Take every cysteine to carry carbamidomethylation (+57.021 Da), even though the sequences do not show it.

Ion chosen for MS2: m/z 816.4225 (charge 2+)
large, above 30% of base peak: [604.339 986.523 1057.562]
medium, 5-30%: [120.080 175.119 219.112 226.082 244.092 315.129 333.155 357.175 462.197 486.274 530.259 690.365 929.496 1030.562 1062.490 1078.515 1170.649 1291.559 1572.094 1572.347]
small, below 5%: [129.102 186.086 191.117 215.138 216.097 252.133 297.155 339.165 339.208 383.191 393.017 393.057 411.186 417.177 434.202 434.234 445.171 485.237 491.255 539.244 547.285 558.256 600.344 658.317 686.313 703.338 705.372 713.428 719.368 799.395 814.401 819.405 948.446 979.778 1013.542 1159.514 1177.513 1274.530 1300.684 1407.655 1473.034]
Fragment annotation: 120.080 imm(F), 175.119 y1, 186.086 int AN, 191.117 a2, 216.097 int NE-CO, 219.112 b2, 226.082 int NE-H2O, 244.092 int NE, 315.129 int ANE, 333.155 b3, 339.165 int NEI-H2O, 357.175 int NEI, 383.191 int GIPD, 434.202 a4, 434.234 y4, 445.171 b4-NH3, 462.197 b4, 491.255 y5, 558.256 b5-NH3, 604.339 y6, 686.313 b7-NH3, 703.338 b7, 719.368 y7, 799.395 b8-NH3, 929.496 y9, 986.523 y10, 1057.562 y11, 1170.649 y12
What it could be:
1) FANEIAGIPDLGTTGR 99%
Mods: none
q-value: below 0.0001
From protein: NADH-ubiquinone oxidoreductase 75 kDa subunit, mitochondrial (A0A3Q0KEP5)
Position in protein: 224-239
Protein's organism: Schistosoma mansoni

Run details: Source organism: Schistosoma mansoni. Sample conditions: material: esophageal fragment of adult worm; time: adult, 45 days after mouse infection. Protein digestion was performed with trypsin. The mass spectrometer used for acquisition was Q Exactive HF.